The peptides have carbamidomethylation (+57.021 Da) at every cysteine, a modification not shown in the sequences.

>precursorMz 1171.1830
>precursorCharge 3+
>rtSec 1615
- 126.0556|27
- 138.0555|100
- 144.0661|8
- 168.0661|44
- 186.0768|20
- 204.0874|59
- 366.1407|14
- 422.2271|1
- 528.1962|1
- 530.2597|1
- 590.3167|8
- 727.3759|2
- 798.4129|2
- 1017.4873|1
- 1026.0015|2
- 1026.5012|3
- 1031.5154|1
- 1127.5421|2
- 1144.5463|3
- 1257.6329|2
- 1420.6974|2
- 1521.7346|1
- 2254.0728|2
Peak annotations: {"422.2271": "y4", "590.3167": "y6", "727.3759": "y7", "798.4129": "y8", "1144.5463": "y11", "1257.6329": "y12", "1420.6974": "y13", "1521.7346": "y14", "530.2597": "b5", "138.0555": "HexNAc fragment oxonium", "144.0661": "HexNAc fragment oxonium", "168.0661": "HexNAc-2H2O oxonium", "186.0768": "HexNAc-H2O oxonium", "204.0874": "HexNAc oxonium", "366.1407": "HexHexNAc oxonium", "528.1962": "Hex2HexNAc oxonium", "1026.0015": "Y0++", "1127.5421": "Y1++", "2254.0728": "Y1", "1026.5012": "Y0++ iso1"}
Peptide matches:
  SSLN(+1460.53)QTYICSVAHPASSTK (fairly confident)
Modified residues: an N-glycan of composition HexNAc4Hex4 on N4 | Monoisotopic mass: 3510.5077 Da | Bonds covered: 8 of 18 | From protein: Immunoglobulin heavy constant mu (IGHM, H9GZQ9) | Location: 203-221 | Observed mass: 3510.527 Da

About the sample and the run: Sample from Equus caballus. Recorded for this sample: material: synovial fluid; extract: native (no depletion). The proteins underwent trypsin digestion. Source instrument: Q Exactive.